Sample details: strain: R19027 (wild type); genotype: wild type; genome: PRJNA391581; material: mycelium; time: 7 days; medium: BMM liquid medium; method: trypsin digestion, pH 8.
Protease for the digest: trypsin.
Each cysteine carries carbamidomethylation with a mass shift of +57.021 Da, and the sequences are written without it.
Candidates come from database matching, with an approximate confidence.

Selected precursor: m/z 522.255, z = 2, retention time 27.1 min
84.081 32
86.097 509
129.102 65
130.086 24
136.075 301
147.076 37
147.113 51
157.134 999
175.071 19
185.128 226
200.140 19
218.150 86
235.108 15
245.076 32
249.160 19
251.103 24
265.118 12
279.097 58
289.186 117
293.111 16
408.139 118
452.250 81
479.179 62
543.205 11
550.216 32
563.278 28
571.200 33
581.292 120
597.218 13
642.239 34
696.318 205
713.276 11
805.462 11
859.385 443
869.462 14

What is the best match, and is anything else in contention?
AIYDEYAAK
Chance of being right: 99%
Alternative assignments: n/a

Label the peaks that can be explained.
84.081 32 imm. K-NH3
86.097 509 imm. L/I
129.102 65 y1-H2O
130.086 24 y1-NH3
136.075 301 imm. Y
147.076 37 n/a
147.113 51 y1
157.134 999 a2
175.071 19 n/a
185.128 226 b2
200.140 19 y2-H2O
218.150 86 y2
235.108 15 int. YA
245.076 32 int. DE
249.160 19 n/a
251.103 24 int. YD-CO
265.118 12 int. EY-CO
279.097 58 int. YD
289.186 117 y3
293.111 16 int. EY
408.139 118 int. YDE
452.250 81 y4
479.179 62 int. DEYA
543.205 11 n/a
550.216 32 n/a
563.278 28 y5-H2O
571.200 33 int. YDEY
581.292 120 y5
597.218 13 n/a
642.239 34 n/a
696.318 205 y6
713.276 11 n/a
805.462 11 n/a
859.385 443 y7
869.462 14 n/a

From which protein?
NMDA receptor-regulated protein 1 (SMACR_03026, A0A8S8ZTY5), residues 277 to 285.